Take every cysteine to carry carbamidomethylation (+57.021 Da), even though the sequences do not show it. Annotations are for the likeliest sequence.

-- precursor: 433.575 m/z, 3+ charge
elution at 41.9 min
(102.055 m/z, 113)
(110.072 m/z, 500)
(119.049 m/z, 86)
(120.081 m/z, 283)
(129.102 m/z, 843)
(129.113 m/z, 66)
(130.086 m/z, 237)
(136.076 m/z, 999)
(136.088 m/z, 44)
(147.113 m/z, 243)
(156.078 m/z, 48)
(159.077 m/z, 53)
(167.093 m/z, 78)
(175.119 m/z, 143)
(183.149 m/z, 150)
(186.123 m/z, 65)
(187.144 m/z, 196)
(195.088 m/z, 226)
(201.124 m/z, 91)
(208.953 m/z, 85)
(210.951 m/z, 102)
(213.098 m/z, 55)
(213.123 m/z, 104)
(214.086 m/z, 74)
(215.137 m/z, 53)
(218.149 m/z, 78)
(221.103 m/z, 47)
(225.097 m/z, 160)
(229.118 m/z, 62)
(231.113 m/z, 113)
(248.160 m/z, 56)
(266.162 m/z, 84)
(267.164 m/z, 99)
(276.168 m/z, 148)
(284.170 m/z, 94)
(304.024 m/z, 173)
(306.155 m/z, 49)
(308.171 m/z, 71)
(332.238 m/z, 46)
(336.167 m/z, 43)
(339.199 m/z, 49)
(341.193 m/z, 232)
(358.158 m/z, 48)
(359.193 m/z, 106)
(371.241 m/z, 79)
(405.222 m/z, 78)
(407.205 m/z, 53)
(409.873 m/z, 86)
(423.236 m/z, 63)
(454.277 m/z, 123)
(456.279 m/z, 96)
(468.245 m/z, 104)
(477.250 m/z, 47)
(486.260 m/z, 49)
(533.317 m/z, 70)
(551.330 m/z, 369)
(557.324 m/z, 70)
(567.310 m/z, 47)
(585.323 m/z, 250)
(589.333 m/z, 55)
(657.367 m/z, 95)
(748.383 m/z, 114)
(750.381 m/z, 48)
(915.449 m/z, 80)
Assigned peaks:
y1+ +K: 147.113
y2+ +H: 284.170
y3+ +G: 341.193
y4+ +I: 454.277
y5+ +P: 551.330
y5++: 276.168
b4+: 456.279
b5+ +E: 585.323
b6+ +Y: 748.383
y1-H2O+: 129.102
y1-NH3+: 130.086
y2-H2O+: 266.162
b3-H2O+: 339.199
b5-H2O+: 567.310
a5+: 557.324
internal GH-CO: 167.093
internal GH: 195.088
internal VE-CO: 201.124
internal VE: 229.118
internal IGH: 308.171
internal EVE: 358.158
internal PIGH: 405.222
imm. E: 102.055
imm. H: 110.072
imm. Y: 136.076
ID: KVEVEYPIGHK (confident, 99%)
Modifications: none; Formula: C60H95N15O17; Calculated mass: 1297.7030 Da; Explained intensity: 61%; Backbone bonds with an ion: 7 of 10; Species: Helicobacter cinaedi; Neutral mass: 1297.703 Da

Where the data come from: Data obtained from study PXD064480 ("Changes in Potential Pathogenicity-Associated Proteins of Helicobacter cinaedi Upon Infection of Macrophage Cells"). This sample is of Helicobacter cinaedi CCUG 18818 = ATCC BAA-847 origin. The sample: strain: ATCC BAA-847. Proteins were cut into peptides with trypsin. The mass spectrometer used for acquisition was Q Exactive HF.